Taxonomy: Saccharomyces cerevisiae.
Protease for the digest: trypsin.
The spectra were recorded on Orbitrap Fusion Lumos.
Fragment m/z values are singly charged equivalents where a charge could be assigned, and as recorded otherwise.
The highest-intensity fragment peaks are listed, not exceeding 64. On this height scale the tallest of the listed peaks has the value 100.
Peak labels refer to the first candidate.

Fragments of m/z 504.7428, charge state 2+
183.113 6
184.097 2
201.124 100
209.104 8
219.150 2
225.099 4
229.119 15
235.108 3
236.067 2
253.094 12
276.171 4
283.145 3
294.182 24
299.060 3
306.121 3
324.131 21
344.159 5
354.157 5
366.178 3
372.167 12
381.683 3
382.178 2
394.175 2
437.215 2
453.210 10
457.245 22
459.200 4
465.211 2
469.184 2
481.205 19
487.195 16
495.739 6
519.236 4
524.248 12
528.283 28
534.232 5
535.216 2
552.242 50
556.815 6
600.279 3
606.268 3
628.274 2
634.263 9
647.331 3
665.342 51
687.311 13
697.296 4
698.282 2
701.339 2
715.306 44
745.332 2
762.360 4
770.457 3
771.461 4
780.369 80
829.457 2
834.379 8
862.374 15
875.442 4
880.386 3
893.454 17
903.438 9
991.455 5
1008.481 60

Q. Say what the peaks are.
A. 294.182 y2 +FK, 457.245 y3 +Y, 528.283 y4 +A, 665.342 y5 +H, 780.369 y6 +D, 893.454 y7 +L, 229.119 b2 +DL, 481.205 b4 +DH, 552.242 b5 +A, 715.306 b6 +Y, 862.374 b7 +F, 276.171 y2-H2O, 762.360 y6-H2O, 381.683 y6-H2O++, 382.178 y6-NH3++, 875.442 y7-H2O, 534.232 b5-H2O, 697.296 b6-H2O, 201.124 a2, 453.210 a4, 524.248 a5, 687.311 a6, 834.379 a7, 495.739 prec-H2O++, 1008.481 prec, 209.104 HA internal, 225.099 DH-CO internal, 235.108 AY internal, 253.094 DH internal, 324.131 DHA internal, 366.178 LDH internal, 372.167 HAY internal, 437.215 LDHA internal, 487.195 DHAY internal, 519.236 HAYF internal

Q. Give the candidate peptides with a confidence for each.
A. {"DLDHAYFK": "99%"}

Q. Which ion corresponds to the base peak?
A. The peak at m/z 201.124 is the ion a2, which here means the first 2 residues (DL), charge 1+, minus CO.